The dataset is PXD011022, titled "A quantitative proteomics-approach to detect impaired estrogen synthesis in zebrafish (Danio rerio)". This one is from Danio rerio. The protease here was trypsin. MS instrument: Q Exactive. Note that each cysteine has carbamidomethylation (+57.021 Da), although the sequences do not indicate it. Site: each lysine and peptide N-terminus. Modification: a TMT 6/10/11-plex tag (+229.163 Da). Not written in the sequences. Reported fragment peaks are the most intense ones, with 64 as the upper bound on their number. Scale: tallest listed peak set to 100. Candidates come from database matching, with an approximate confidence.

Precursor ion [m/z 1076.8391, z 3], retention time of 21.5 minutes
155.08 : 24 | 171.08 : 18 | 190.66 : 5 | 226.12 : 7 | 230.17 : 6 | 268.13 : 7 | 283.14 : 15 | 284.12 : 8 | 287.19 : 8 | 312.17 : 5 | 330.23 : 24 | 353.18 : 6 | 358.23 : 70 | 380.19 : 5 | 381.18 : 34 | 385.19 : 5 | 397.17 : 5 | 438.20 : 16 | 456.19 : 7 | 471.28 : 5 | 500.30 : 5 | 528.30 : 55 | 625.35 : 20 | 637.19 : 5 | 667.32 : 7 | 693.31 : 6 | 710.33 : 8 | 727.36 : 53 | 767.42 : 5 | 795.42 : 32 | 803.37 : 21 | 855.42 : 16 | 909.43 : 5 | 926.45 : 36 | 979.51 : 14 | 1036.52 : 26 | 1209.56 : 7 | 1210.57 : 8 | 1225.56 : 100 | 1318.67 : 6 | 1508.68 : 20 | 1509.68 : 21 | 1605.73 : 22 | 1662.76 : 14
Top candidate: GAP[+15.9949]GPP[+15.9949]GPSGPQGFTGPPGEP[+15.9949]GEAGAP[+15.9949]GPMGPR, 40%; or other, 60%
Measured neutral mass: 3227.495 Da
Peak assignments: 155.08 -> internal GP, 171.08 -> internal P[+15.9949]G, 226.12 -> internal PQ, 230.17 -> cleaved tag, 268.13 -> internal P[+15.9949]GP, 283.14 -> internal GPQ, 284.12 -> internal PGE, 287.19 -> b1, 312.17 -> y3-17, 330.23 -> a2, 353.18 -> internal TGPP, 358.23 -> b2, 381.18 -> internal P[+15.9949]GPP[+15.9949], 397.17 -> internal PGEP[+15.9949], 438.20 -> internal P[+15.9949]GPP[+15.9949]G, 456.19 -> internal P[+15.9949]GPMG, 471.28 -> b3, 500.30 -> a4, 528.30 -> b4, 625.35 -> b5, 710.33 -> y7-17, 727.36 -> y7, 767.42 -> a7, 795.42 -> b7, 803.37 -> y17(2+), 855.42 -> y9, 909.43 -> y10-17, 926.45 -> y10, 979.51 -> b9, 1036.52 -> b10, 1225.56 -> y13, 1318.67 -> b13, 1508.68 -> y16, 1509.68 -> y16 13C, 1605.73 -> y17, 1662.76 -> y18